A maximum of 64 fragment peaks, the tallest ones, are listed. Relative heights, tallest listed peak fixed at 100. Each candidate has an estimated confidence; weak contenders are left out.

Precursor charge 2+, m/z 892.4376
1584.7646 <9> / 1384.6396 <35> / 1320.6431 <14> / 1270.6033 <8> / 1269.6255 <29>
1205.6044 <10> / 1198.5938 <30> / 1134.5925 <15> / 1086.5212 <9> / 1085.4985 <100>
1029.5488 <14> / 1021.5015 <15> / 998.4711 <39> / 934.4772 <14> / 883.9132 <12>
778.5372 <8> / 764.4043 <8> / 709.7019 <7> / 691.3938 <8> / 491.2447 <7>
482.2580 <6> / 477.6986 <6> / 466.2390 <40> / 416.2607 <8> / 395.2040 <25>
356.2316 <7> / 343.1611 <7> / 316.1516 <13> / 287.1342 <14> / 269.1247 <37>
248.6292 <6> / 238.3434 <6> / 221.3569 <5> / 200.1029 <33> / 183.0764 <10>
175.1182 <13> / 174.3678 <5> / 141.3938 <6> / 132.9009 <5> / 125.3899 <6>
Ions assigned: 175.1182 y1 +R, 395.2040 y3 +GY, 466.2390 y4 +A, 764.4043 y7 +ANI, 998.4711 y9 +SM[Oxidation], 1085.4985 y10 +S, 1198.5938 y11 +L, 1269.6255 y12 +A, 1384.6396 y13 +D, 1584.7646 y15 +SL, 200.1029 b2 +AQ, 287.1342 b3 +S, 934.4772 y9-CH4SO, 1021.5015 y10-CH4SO, 1134.5925 y11-CH4SO, 1320.6431 y13-CH4SO, 183.0764 b2-NH3, 269.1247 b3-H2O, 883.9132 precursor-NH3++, 316.1516 internal SLD
Candidate: AQSLDALSSM[Oxidation]ANIAGYR
Assignment confidence: very strong, 99%
Modifications: oxidation on M10
Intensity explained: 78%
Cleavages seen: 11 of 16
Residues the ladder does not order: A1-Q2, S9-M10, A11-I13, G15-Y16

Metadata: Sample from Escherichia coli. Sample conditions: strain: K-12; material: cell pellet; medium: M9 minimal medium with glucose. The proteins underwent trypsin digestion. Mass spectrometer Q Exactive Plus, fragmentation HCD.